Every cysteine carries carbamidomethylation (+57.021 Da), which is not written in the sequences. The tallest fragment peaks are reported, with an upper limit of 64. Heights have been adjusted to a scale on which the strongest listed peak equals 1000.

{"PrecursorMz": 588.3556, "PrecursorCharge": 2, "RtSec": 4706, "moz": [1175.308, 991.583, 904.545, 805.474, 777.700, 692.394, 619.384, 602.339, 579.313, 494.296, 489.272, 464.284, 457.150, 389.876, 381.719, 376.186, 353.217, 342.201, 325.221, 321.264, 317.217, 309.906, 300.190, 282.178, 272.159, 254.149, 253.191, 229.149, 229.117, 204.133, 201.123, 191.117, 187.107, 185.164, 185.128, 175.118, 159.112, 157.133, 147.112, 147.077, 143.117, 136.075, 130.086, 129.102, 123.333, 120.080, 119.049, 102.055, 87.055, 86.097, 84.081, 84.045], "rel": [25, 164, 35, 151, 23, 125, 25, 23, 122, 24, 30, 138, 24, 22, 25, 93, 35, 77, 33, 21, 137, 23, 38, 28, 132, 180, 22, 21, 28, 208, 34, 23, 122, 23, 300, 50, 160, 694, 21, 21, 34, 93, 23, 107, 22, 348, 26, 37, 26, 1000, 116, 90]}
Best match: unknown
Measured neutral mass: 1174.697 Da

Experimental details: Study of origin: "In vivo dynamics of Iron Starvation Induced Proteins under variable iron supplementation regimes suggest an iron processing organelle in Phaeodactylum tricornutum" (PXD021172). Taxon: Phaeodactylum tricornutum. Experimental condition: material: cells. Protein digestion was performed with trypsin. Instrument of acquisition: Q Exactive Plus.